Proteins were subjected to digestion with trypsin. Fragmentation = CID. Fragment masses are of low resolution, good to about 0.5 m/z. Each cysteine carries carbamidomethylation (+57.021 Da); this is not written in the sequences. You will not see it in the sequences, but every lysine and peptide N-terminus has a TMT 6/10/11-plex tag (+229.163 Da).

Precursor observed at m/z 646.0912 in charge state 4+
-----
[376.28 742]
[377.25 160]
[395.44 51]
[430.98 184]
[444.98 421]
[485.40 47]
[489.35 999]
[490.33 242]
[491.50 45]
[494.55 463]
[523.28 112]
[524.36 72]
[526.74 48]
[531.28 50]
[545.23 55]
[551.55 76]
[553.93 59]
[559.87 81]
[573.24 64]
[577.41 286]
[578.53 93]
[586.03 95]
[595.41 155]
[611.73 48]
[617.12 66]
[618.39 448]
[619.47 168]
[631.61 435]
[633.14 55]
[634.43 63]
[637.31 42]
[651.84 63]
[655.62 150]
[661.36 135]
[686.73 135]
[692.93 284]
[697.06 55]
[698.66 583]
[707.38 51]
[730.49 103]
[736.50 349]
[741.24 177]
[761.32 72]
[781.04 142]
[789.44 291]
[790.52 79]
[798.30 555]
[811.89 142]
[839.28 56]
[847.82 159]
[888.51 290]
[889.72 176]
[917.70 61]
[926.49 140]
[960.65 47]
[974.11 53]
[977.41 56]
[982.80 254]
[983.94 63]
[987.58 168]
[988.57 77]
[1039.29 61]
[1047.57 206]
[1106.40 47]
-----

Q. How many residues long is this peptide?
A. Number of residues: 18.

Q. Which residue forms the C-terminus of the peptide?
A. Lysine (K)

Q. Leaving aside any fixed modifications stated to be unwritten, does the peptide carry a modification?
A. Modifications to report: none.

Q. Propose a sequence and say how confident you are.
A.
  SLFPDVVNCMQTDNLELK: very high

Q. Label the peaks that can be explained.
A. y1 at 376.28; y2 at 489.35; y3 at 618.39; y6 at 960.65; y7(2+) at 531.28; y8(2+) at 595.41; y10(2+) at 741.24; y11(2+) at 798.30; y12(2+) at 847.82; b3 at 577.41; b5 at 789.44; b6 at 888.51; b6(2+) at 444.98; b7 at 987.58; b9(2+) at 631.61; b12(2+) at 811.89; b15(2+) at 982.80; y1+i at 377.25; y2+i at 490.33; b3+i at 578.53; y3+i at 619.47; b5+i at 790.52; b7+i at 988.57